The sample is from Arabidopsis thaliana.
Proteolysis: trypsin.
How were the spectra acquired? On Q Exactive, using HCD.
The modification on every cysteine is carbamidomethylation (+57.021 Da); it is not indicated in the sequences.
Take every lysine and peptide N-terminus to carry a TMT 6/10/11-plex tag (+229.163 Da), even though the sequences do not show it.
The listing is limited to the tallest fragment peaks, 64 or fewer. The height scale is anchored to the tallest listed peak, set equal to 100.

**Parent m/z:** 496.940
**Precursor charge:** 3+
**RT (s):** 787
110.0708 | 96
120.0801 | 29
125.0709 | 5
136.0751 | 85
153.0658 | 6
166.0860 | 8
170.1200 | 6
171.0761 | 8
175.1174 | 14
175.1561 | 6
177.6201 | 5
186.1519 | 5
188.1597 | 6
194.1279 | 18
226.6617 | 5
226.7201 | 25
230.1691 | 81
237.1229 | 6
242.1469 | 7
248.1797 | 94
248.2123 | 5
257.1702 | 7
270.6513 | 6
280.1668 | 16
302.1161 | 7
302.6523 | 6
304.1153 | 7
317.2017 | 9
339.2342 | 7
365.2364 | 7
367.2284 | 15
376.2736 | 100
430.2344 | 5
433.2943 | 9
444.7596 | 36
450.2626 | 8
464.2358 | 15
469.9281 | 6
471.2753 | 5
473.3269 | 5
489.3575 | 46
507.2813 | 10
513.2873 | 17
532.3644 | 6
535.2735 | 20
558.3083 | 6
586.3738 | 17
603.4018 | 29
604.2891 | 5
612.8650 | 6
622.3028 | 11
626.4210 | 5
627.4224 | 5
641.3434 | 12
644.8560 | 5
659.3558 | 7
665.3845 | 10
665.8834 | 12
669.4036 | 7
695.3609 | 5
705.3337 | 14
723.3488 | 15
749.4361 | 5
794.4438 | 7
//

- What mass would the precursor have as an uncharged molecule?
  The m/z less the proton mass (1.00728), all multiplied by 3, is 1487.798 Da.

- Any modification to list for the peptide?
  Yes, modified as follows: oxidation on M2.

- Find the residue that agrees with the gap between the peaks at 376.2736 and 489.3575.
  Delta = 113.0839; match: leucine or isoleucine (L/I) (residue mass 113.0841).

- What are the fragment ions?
  y1+ +K at 376.2736, y2+ +L at 489.3575, y3+ +N at 603.4018, y7++ at 513.2873, b1+ +S at 317.2017, b2+ +M(ox) at 464.2358, b3+ +A at 535.2735, b4+ +S at 622.3028, b5+ +T at 723.3488, y3-NH3+ at 586.3738, y4-NH3+ at 749.4361, b3-CH4SO+ at 471.2753, b4-CH4SO+ at 558.3083, b4-H2O+ at 604.2891, b5-CH4SO+ at 659.3558, b5-H2O+ at 705.3337, a3+ at 507.2813, a5+ at 695.3609, Y immonium at 136.0751, tag ion at 230.1691

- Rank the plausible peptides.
  SM(ox)ASTYNLK
Estimated confidence: confident, 99%

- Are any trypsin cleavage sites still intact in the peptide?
  No missed sites.

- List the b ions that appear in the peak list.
  b1, b2, b3, b4 and b5.

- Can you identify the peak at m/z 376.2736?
  Peak m/z 376.2736 -> y1+: the last residue (K), charge 1+.

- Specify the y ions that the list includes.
  y1, y2, y3 and y7.